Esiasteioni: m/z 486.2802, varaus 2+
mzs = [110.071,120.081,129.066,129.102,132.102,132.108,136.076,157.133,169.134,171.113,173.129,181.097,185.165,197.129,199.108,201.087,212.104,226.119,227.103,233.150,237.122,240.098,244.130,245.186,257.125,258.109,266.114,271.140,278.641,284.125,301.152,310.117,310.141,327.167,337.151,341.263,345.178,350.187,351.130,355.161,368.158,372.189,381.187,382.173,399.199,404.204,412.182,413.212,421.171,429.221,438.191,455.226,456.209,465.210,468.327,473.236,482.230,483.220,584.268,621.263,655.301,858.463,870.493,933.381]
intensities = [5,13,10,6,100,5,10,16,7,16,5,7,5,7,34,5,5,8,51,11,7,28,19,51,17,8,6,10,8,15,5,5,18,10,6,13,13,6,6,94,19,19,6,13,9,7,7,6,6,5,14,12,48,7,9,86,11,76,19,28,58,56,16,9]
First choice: QPEGATKKL
Estimated confidence: leaning
Precursor neutral mass: 970.546 Da
Fragment matches: 132.102 y1, 226.119 b2, 240.098 int. EGA-H2O, 258.109 int. EGA, 266.114 int. PEG-H2O, 284.125 int. PEG, 327.167 a3, 337.151 b3-H2O, 355.161 b3, 412.182 b4, 455.226 a5, 456.209 int. PEGAT, 465.210 b5-H2O, 483.220 b5, 584.268 b6

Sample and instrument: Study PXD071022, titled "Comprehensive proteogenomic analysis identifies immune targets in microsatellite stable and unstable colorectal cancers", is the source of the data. The sample was taken from Homo sapiens. Recorded for this sample: material: primary tumor tissue (rectum); clinical group: rectum adenocarcinoma; extract: HLA class I peptides (W6/32 immunoprecipitation). Protease: none. Data were collected on Orbitrap Ascend.